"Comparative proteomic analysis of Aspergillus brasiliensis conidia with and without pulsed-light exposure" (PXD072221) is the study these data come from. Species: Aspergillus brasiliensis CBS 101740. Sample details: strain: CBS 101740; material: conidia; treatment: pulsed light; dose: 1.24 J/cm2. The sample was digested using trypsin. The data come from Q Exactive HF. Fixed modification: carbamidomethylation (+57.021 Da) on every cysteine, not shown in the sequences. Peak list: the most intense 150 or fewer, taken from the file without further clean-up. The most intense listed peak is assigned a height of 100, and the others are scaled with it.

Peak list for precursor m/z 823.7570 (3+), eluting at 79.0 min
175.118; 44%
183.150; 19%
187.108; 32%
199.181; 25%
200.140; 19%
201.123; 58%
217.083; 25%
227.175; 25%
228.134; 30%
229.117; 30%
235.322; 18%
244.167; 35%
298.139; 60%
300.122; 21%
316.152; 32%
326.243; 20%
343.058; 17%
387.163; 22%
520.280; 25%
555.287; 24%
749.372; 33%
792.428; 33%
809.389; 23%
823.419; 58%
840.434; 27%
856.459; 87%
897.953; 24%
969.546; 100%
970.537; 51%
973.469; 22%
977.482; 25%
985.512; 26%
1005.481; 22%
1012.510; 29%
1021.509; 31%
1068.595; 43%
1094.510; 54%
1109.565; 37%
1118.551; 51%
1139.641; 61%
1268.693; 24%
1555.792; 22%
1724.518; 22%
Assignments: 175.118 y(1) | 856.459 y(8) | 969.546 y(9) | 1068.595 y(10) | 1139.641 y(11) | 985.512 y(19)^2 | 187.108 b(2) | 316.152 b(3) | 897.953 y(17)-NH3^2 | 1012.510 y(20)-NH3^2 | 298.139 b(3)-H2O
Candidate: VSEIASAQEESAQAVISSVASHLR - probable, 90%
Modifications: none | Molecular formula: C103H173N31O39 | Monoisotopic mass: 2468.2507 Da | Mass error: -0.6 ppm | Explained intensity: 36% | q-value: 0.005 | Protein's organism: Aspergillus brasiliensis | Observed mass: 2468.249 Da